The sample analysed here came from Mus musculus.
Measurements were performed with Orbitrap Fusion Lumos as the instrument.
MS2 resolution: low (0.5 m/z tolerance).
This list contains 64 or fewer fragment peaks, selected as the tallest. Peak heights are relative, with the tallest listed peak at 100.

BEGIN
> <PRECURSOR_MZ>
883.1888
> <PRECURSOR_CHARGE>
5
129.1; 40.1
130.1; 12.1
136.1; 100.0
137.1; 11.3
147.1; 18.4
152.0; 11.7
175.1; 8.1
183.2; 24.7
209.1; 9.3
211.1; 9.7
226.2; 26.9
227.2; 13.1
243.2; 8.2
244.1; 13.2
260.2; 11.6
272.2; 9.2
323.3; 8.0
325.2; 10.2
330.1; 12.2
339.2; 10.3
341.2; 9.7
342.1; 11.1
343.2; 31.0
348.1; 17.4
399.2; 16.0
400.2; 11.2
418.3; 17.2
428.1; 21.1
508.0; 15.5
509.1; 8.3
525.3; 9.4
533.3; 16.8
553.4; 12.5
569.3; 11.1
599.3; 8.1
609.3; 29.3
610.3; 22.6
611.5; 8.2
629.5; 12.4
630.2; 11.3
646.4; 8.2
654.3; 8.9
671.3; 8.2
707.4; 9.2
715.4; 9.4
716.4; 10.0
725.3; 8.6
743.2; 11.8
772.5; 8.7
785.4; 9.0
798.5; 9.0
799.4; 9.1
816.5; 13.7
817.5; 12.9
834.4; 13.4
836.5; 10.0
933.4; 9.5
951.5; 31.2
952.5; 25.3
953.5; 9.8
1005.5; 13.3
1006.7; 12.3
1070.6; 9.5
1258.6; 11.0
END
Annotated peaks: no ion series assigned
Peptide matches: no confident match